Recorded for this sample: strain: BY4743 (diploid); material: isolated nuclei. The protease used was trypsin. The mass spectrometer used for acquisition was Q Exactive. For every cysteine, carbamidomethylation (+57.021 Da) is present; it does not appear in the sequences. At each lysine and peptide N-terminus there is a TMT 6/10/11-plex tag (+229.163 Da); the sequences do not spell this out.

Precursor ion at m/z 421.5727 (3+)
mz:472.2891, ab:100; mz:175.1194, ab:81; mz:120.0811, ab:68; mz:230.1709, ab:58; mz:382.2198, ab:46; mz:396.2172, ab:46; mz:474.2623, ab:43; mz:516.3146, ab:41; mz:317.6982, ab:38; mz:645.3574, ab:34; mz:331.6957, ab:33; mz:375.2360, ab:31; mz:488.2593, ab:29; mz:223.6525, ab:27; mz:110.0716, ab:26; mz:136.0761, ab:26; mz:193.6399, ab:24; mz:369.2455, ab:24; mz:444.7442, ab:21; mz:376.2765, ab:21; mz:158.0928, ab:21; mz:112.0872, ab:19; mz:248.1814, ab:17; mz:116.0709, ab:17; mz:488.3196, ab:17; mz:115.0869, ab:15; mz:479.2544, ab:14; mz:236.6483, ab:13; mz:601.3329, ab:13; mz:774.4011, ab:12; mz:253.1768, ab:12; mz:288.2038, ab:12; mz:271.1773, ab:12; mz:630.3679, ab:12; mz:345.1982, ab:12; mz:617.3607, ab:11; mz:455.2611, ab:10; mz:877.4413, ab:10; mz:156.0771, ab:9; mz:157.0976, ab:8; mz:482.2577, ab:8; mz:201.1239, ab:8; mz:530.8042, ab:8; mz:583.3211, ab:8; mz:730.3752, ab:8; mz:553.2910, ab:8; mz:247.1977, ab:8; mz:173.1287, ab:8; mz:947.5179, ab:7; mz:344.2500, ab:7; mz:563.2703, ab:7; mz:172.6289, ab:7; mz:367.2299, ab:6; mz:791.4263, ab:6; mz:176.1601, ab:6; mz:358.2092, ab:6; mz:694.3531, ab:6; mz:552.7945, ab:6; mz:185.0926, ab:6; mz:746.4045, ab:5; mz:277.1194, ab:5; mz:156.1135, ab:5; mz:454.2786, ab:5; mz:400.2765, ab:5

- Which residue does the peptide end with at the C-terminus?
  Arginine, symbol R.

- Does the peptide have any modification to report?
  No modification to report.

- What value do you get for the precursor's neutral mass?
  Subtract 1.00728 from the m/z and multiply the result by 3: 1261.696 Da.

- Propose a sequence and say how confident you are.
  RFEEPSLR [99%]

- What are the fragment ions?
  y1 = 175.1194, y2 = 288.2038, y3 = 375.2360, y4 = 472.2891, y4++ = 236.6483, y5 = 601.3329, y6 = 730.3752, y7 = 877.4413, b1++ = 193.6399, b3++ = 331.6957, b4 = 791.4263, b4++ = 396.2172, b5++ = 444.7442, b6++ = 488.2593, y1-NH3 = 158.0928, y2-NH3 = 271.1773, y3-NH3 = 358.2092, y4-H2O = 454.2786, y4-NH3 = 455.2611, y5-H2O = 583.3211, b2-NH3 = 516.3146, b3-NH3 = 645.3574, b4-NH3 = 774.4011, b6-H2O++ = 479.2544, internal-PS-CO = 157.0976, internal-SL-CO = 173.1287, internal-PS = 185.0926, internal-SL = 201.1239, internal-FE = 277.1194, imm R-NH3 = 112.0872, imm F = 120.0811, whole tag = 230.1709

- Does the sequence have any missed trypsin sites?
  The sequence shows 1: after R1.